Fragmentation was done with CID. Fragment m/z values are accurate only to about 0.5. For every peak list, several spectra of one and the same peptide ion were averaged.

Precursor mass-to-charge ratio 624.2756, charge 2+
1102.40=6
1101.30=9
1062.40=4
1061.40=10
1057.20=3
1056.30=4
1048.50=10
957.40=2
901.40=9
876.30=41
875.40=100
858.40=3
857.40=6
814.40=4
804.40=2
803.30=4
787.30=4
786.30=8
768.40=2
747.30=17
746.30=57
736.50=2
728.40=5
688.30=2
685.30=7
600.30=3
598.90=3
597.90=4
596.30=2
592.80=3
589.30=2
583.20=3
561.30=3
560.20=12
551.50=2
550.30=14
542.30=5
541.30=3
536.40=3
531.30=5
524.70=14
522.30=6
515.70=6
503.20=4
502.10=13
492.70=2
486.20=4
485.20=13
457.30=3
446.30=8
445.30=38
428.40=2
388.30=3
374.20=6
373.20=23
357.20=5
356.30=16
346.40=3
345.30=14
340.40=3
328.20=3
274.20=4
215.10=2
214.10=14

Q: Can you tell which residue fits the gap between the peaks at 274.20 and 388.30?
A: A difference of 114.10 is observed; it matches asparagine (N), residue mass 114.04.

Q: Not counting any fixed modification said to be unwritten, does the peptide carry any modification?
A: The answer is no.

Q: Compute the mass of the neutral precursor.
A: With 1.00728 as the proton mass, (m/z − 1.00728) × 2 = 1246.537 Da.

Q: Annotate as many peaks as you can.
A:
m/z 274.20: y2 +VR
m/z 388.30: y3 +N
m/z 445.30: y4 +G
m/z 560.20: y5 +D
m/z 746.30: y7 +EG
m/z 875.40: y8 +E
m/z 1061.40: y9 +W
m/z 373.20: b2 +WW
m/z 502.10: b3 +E
m/z 688.30: b5 +EG
m/z 803.30: b6 +D
m/z 542.30: y5-18
m/z 600.30: y6-17
m/z 728.40: y7-18
m/z 857.40: y8-18
m/z 957.40: b8-17
m/z 1056.30: b9-17
m/z 345.30: a2
m/z 374.20: b2 iso1
m/z 446.30: y4 iso1
m/z 503.20: b3 iso1
m/z 561.30: y5 iso1
m/z 747.30: y7 iso1
m/z 804.40: b6 iso1
m/z 876.30: y8 iso1
m/z 1057.20: b9-17 iso1
m/z 1062.40: y9 iso1

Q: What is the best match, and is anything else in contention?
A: WWEEGDGNVR (99%)

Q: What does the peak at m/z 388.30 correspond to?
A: Assignment for m/z 388.30: y3, i.e. the last 3 residues (NVR), charge 1+.

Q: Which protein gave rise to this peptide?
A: Glycogen debranching enzyme (glgX, P15067), residues 569 to 578.